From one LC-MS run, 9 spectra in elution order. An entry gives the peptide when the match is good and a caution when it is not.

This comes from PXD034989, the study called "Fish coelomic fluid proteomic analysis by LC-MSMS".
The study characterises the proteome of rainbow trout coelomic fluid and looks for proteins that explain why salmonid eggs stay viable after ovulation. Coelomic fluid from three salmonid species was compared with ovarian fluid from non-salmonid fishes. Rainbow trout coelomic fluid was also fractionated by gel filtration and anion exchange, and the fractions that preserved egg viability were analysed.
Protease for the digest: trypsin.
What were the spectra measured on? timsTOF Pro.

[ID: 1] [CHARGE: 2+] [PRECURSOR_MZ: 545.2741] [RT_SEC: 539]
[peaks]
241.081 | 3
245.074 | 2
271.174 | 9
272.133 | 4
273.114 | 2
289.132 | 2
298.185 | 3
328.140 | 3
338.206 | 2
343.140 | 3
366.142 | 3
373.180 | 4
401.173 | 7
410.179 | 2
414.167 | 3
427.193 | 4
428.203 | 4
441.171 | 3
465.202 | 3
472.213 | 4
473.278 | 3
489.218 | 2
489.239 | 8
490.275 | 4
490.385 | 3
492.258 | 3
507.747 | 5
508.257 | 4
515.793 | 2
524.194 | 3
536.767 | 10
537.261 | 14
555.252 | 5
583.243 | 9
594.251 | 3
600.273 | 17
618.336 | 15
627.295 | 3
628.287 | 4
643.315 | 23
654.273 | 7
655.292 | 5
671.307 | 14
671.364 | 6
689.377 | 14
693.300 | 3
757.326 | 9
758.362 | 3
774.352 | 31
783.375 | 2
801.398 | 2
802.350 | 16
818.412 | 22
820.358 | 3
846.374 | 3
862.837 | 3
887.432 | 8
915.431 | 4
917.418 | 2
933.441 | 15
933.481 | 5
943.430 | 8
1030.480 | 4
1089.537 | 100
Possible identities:
- RDEAQAMIR 0.99
Explained peaks: y4 = 490.275 | y5 = 618.336 | y6 = 689.377 | y7 = 818.412 | y8 = 933.441 | b2 = 272.133 | b3 = 401.173 | b4 = 472.213 | b5 = 600.273 | b6 = 671.307 | b7 = 802.350 | b8 = 915.431 | y2-NH3 = 271.174 | y7-NH3 = 801.398 | b5-NH3 = 583.243 | b6-NH3 = 654.273 | a3 = 373.180 | a6 = 643.315 | a7 = 774.352 | a8 = 887.432 | precursor-NH3++ = 536.767 | precursor = 1089.537

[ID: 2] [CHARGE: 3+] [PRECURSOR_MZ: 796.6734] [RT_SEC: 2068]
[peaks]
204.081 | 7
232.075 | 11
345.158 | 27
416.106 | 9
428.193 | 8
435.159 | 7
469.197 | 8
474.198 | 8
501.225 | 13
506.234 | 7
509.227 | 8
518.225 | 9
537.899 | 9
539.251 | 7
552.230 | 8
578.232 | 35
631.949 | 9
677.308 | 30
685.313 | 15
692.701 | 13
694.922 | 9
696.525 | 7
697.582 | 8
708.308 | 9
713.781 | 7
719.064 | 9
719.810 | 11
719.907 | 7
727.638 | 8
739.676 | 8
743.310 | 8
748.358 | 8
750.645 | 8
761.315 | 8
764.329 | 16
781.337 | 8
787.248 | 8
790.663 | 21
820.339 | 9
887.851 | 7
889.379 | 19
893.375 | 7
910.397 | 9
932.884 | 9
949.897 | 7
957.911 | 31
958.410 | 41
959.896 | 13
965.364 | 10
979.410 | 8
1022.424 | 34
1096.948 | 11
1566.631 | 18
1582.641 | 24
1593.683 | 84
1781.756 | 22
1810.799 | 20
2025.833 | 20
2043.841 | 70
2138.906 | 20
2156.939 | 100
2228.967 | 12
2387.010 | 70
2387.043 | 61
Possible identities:
- C[+57.0215]ALEDETYKDGAETQVEC[+57.0215]NR 0.90
Explained peaks: y4 = 578.232 | y5 = 677.308 | y8++ = 518.225 | y16++ = 957.911 | y17 = 2043.841 | y17++ = 1022.424 | y18 = 2156.939 | b2 = 232.075 | b3 = 345.158 | b4 = 474.198 | b16 = 1810.799 | y7-NH3 = 889.379 | y8-H2O++ = 509.227 | y15-H2O = 1781.756 | y17-H2O = 2025.833 | y18-H2O = 2138.906 | b14-NH3 = 1566.631 | a2 = 204.081 | precursor-H2O+++ = 790.663 | y16++ isotope = 958.410

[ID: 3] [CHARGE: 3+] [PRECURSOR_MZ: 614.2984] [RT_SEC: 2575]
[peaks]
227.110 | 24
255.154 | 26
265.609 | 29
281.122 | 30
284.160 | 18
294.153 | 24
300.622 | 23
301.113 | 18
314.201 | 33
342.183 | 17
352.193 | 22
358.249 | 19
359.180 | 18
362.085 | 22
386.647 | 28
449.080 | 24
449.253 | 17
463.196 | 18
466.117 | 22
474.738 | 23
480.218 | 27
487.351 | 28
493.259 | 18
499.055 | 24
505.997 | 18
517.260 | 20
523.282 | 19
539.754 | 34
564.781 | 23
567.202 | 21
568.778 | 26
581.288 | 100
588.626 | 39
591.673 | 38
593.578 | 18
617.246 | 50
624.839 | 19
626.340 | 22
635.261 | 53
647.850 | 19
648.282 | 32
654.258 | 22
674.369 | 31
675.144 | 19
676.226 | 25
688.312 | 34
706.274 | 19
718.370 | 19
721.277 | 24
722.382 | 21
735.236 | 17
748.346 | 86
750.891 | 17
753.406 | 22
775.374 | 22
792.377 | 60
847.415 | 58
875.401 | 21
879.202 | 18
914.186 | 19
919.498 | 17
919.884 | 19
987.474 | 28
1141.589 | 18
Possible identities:
- IHC[+57.0215]GIPNTTVLEESDR 0.90
Explained peaks: y5 = 635.261 | y6 = 748.346 | y7 = 847.415 | y8++ = 474.738 | b5 = 581.288 | b7 = 792.377 | y5-H2O = 617.246

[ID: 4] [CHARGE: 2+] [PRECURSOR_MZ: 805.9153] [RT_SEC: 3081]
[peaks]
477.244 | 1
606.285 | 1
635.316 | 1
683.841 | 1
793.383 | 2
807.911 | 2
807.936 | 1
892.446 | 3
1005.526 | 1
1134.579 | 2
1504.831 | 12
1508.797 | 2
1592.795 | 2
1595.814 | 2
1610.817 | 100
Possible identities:
- REYSVGTVLEC[+57.0215]AVK 0.90
Explained peaks: y4 = 477.244 | y5 = 606.285 | b5 = 635.316 | b7 = 793.383 | b8 = 892.446 | b9 = 1005.526 | b10 = 1134.579 | precursor = 1610.817

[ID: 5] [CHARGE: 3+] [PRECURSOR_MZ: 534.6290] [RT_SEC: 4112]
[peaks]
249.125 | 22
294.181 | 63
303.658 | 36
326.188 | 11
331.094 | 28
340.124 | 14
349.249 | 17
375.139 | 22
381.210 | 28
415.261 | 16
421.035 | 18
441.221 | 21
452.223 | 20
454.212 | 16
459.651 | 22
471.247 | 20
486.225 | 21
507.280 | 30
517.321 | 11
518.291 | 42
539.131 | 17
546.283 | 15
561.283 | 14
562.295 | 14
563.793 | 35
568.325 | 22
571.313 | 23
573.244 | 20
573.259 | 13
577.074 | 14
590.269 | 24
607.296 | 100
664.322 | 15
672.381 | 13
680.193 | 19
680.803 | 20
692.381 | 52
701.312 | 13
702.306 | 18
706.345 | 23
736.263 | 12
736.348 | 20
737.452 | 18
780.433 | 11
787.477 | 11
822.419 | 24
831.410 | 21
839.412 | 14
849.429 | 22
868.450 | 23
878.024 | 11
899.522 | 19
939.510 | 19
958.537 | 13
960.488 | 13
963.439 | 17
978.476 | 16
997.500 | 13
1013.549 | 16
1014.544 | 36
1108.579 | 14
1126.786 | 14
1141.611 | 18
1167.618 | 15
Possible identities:
- FLSIQGGNLHQLFK 0.90
Explained peaks: y2 = 294.181 | y5 = 672.381 | y7 = 899.522 | y9 = 1013.549 | y9++ = 507.280 | y10 = 1141.611 | y10++ = 571.313 | y4-NH3 = 518.291 | y8-NH3 = 939.510

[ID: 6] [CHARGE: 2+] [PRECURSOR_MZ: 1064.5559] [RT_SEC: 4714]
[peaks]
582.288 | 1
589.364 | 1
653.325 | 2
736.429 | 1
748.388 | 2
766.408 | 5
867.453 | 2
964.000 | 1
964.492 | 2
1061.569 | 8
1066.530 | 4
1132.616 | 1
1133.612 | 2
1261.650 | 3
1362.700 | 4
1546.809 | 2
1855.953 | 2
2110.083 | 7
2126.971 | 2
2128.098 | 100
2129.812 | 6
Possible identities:
- GPGLQEAITEAPNNFSIITR 0.90
Explained peaks: y5 = 589.364 | y6 = 736.429 | y9 = 1061.569 | y10 = 1132.616 | y11 = 1261.650 | y12 = 1362.700 | y14 = 1546.809 | b6 = 582.288 | b7 = 653.325 | b8 = 766.408 | b9 = 867.453 | b8-H2O = 748.388 | precursor = 2128.098 | y10 isotope = 1133.612

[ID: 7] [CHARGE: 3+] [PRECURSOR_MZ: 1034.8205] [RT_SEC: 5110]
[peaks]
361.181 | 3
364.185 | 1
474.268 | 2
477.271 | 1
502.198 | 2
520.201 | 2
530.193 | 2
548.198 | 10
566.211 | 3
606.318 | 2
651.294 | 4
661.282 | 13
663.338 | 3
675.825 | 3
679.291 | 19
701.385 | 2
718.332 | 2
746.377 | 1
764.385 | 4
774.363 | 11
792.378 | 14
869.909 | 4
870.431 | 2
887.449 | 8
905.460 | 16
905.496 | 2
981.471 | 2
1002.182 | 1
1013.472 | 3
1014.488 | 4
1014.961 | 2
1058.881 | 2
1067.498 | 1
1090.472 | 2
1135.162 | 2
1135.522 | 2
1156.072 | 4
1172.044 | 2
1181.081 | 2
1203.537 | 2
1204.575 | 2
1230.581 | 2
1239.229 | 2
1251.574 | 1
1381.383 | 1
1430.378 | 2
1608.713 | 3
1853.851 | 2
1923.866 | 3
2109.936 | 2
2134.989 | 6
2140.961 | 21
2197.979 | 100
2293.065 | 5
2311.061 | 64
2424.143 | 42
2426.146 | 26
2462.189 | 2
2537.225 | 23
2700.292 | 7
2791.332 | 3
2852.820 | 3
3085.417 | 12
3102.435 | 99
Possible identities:
- EGESYLLIGDTADLM[+15.9949]QSGHGFEYVLGER 0.90
Explained peaks: y3 = 361.181 | y4 = 474.268 | y12++ = 675.825 | y15++ = 869.909 | y16 = 1853.851 | y18++ = 1013.472 | y19 = 2140.961 | y20 = 2197.979 | y21 = 2311.061 | y22 = 2424.143 | y23 = 2537.225 | y24 = 2700.292 | b5 = 566.211 | b6 = 679.291 | b7 = 792.378 | b8 = 905.460 | y14-NH3 = 1608.713 | y18-CH4SO++ = 981.471 | y21-H2O = 2293.065 | b5-H2O = 548.198 | b6-H2O = 661.282 | b7-H2O = 774.363 | b8-H2O = 887.449 | a6 = 651.294 | a7 = 764.385 | precursor = 3102.435 | int SYL = 364.185 | int SYLL = 477.271

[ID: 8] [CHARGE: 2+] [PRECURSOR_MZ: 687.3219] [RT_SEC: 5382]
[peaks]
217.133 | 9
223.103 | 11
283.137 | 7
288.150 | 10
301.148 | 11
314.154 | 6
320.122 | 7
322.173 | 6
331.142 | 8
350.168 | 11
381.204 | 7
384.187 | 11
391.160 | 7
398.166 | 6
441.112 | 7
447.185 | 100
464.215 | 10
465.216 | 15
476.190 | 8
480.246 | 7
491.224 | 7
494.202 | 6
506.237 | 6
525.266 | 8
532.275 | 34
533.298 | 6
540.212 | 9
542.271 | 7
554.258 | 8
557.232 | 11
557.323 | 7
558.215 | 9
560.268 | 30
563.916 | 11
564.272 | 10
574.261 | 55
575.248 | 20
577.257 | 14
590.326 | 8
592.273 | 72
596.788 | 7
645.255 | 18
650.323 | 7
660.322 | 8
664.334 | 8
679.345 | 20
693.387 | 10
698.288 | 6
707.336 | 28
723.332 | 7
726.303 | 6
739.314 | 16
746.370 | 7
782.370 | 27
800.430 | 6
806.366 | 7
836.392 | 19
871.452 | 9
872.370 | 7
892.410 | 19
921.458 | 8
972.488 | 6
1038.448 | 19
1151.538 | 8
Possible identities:
- NSVYQPFSDIFG 0.99
Explained peaks: y7 = 782.370 | b3 = 301.148 | b4 = 464.215 | b5 = 592.273 | b7 = 836.392 | b9 = 1038.448 | b10 = 1151.538 | y8-H2O = 892.410 | b3-H2O = 283.137 | b4-NH3 = 447.185 | b5-H2O = 574.261 | b5-NH3 = 575.248 | a5 = 564.272 | int SVY = 350.168 | int PFSDI = 560.268 | int PFSDIF = 707.336

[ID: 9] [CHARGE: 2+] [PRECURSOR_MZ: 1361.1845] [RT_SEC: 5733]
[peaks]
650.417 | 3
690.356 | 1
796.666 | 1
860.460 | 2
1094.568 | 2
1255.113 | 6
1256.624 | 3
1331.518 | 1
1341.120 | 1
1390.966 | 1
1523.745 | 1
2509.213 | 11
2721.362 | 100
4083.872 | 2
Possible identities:
- VLPGLGISEVFQDSADFSGIGGETGLR 0.60
Explained peaks: y25 = 2509.213 | y25++ = 1255.113 | b7 = 650.417 | precursor = 2721.362